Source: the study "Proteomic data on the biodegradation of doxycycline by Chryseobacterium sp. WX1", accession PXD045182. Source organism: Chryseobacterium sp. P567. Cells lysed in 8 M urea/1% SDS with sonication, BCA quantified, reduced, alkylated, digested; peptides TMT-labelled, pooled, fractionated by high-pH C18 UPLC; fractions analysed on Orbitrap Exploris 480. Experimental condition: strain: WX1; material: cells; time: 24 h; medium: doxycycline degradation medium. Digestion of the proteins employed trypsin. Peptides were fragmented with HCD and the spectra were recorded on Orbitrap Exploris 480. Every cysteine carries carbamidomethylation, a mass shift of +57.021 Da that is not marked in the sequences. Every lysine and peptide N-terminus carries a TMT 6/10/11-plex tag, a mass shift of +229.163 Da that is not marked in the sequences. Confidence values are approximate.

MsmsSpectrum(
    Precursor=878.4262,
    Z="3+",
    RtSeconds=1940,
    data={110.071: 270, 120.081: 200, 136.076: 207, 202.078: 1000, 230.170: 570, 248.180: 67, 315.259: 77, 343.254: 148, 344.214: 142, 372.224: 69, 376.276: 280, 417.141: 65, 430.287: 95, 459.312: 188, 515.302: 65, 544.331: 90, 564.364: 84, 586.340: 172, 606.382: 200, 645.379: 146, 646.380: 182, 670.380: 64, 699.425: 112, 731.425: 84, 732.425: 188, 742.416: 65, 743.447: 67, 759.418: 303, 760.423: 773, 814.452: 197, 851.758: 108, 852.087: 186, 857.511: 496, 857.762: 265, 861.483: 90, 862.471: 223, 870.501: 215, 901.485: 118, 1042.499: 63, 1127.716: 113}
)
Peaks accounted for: {"110.071": "imm(H)", "120.081": "imm(F)", "136.076": "imm(Y)", "230.170": "intact tag", "344.214": "b1", "376.276": "y1", "459.312": "y2-CH4SO", "586.340": "b3", "606.382": "y3-CH4SO", "670.380": "y3", "699.425": "b4", "743.447": "y4-CH4SO", "814.452": "b5", "901.485": "b6"}
Proposed sequence: NIEIDSYSGFQDNNHFM[+15.9949]K 0.85
Error: -2.5 ppm
Bonds covered: 7 of 17
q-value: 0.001
Neutral mass: 2632.257 Da